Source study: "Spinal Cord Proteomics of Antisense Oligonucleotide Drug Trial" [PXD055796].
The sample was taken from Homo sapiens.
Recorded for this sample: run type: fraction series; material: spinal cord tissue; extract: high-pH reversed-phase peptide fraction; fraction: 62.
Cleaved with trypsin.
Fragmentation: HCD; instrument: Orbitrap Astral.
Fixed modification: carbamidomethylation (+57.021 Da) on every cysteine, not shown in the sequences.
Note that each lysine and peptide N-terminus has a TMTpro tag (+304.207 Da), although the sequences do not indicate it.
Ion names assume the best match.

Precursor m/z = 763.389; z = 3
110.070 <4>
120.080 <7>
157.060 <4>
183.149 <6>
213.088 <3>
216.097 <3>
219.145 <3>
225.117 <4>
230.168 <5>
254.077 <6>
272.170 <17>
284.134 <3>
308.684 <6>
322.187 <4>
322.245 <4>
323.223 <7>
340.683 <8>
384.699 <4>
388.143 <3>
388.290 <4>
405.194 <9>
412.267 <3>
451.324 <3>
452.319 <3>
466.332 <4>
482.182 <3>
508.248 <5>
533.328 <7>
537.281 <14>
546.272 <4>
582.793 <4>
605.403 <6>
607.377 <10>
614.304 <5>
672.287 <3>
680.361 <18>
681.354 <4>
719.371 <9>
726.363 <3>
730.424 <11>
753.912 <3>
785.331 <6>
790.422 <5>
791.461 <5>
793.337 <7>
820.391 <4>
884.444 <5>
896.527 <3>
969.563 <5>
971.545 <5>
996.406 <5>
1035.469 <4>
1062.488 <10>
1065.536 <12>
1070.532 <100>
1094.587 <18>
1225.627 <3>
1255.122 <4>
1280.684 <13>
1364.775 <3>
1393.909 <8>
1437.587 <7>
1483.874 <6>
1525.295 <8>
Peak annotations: 272.170 -> y2, 533.328 -> b2, 680.361 -> b3, 884.444 -> y8, 1094.587 -> y10, 1225.627 -> y11
Candidates, best first:
  EVM(+15.99)PAQSMPLPTELGDPR, 0.90
From protein: Protein AHNAK2 (AHNAK2, Q8IVF2); Position in protein: 386-403; Observed mass: 2287.145 Da; Stretches of unproven order: E1-V2, P4-S7, P9-L10, P11-D16, P17-R18